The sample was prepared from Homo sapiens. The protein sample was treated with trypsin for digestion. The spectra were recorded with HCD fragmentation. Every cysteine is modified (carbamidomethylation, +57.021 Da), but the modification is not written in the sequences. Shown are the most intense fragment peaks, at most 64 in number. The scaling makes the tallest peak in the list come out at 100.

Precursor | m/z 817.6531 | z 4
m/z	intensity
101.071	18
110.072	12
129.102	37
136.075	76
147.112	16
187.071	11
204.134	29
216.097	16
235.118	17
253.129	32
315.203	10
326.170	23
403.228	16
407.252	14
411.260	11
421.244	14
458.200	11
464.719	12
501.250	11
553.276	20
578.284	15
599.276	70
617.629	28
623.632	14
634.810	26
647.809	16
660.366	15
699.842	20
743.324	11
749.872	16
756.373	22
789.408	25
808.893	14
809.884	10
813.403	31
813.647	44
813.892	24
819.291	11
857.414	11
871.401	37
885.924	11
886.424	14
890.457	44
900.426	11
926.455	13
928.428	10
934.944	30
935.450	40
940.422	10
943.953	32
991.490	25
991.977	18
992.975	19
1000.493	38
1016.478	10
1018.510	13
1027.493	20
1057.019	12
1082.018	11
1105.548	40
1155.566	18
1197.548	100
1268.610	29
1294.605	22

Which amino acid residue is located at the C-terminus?
It is lysine (K).

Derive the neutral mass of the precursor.
By the relation M = (m/z − 1.00728) × 4, M is 3266.583 Da.

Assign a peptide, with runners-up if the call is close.
RLHYGEN(deam)GVQKDVSQSSIYSQTEEKAQGK - 0.99

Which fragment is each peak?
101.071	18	immonium Q
110.072	12	immonium H
129.102	37	y1-H2O
136.075	76	immonium Y
147.112	16	y1
187.071	11	int. GE
204.134	29	y2
216.097	16	int. SQ
235.118	17	?
253.129	32	?
315.203	10	?
326.170	23	?
403.228	16	y4
407.252	14	b3
411.260	11	?
421.244	14	?
458.200	11	?
464.719	12	b8++
501.250	11	y9-NH3++
553.276	20	y10++
578.284	15	b10++
599.276	70	?
617.629	28	?
623.632	14	?
634.810	26	y11++
647.809	16	?
660.366	15	y6
699.842	20	b12++
743.324	11	?
749.872	16	?
756.373	22	b6
789.408	25	y7
808.893	14	?
809.884	10	?
813.403	31	precursor-NH3++++
813.647	44	precursor-NH3++++ M+1
813.892	24	precursor-NH3++++ M+2
819.291	11	?
857.414	11	?
871.401	37	b7
885.924	11	y16++
886.424	14	y16++ M+1
890.457	44	y8
900.426	11	b16++
926.455	13	y17-H2O++
928.428	10	b8
934.944	30	b17-H2O++
935.450	40	y17++
940.422	10	?
943.953	32	b17++
991.490	25	b18-H2O++
991.977	18	b18-NH3++
992.975	19	y18++
1000.493	38	b18++
1016.478	10	?
1018.510	13	y9
1027.493	20	b9
1057.019	12	y19++
1082.018	11	b19++
1105.548	40	y10
1155.566	18	b10
1197.548	100	?
1268.610	29	y11
1294.605	22	?